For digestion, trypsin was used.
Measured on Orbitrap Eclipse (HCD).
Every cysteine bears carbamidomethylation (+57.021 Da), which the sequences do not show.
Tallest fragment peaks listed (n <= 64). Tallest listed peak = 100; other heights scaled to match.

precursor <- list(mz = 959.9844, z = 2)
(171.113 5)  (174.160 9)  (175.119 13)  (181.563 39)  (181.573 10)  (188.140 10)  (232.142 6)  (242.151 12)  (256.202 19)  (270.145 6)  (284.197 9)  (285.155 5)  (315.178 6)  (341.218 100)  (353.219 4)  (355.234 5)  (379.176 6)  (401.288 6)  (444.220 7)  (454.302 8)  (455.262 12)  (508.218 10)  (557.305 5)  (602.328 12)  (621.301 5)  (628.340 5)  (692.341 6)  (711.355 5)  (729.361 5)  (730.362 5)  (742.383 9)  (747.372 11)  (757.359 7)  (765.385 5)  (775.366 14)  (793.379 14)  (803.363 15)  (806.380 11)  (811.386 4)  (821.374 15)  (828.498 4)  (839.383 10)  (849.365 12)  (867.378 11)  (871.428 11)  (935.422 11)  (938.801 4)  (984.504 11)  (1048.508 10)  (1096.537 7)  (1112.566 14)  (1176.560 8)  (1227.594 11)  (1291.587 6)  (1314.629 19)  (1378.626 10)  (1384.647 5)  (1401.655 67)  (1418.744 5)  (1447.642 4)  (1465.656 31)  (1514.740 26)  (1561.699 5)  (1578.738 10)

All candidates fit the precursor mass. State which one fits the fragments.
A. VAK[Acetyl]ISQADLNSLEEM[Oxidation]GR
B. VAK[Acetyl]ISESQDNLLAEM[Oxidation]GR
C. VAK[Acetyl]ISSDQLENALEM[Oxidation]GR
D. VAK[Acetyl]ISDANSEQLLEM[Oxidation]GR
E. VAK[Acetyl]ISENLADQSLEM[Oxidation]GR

C, namely VAK[Acetyl]ISSDQLENALEM[Oxidation]GR. The matched b and y ions number 10 for A, 11 for B, 17 for C, 11 for D and 11 for E.

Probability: 0.98
Assignments:
mz,ion
171.113,b2
175.119,y1
232.142,y2
315.178,y3-CH4SO
341.218,b3
355.234,int AK[Acetyl]I
379.176,y3
444.220,y4-CH4SO
454.302,b4
508.218,y4
557.305,y5-CH4SO
621.301,y5
628.340,y6-CH4SO
692.341,y6
742.383,y7-CH4SO
806.380,y7
871.428,y8-CH4SO
935.422,y8
984.504,y9-CH4SO
1048.508,y9
1112.566,y10-CH4SO
1176.560,y10
1227.594,y11-CH4SO
1291.587,y11
1314.629,y12-CH4SO
1378.626,y12
1401.655,y13-CH4SO
1447.642,y13-H2O
1465.656,y13
1514.740,y14-CH4SO
1578.738,y14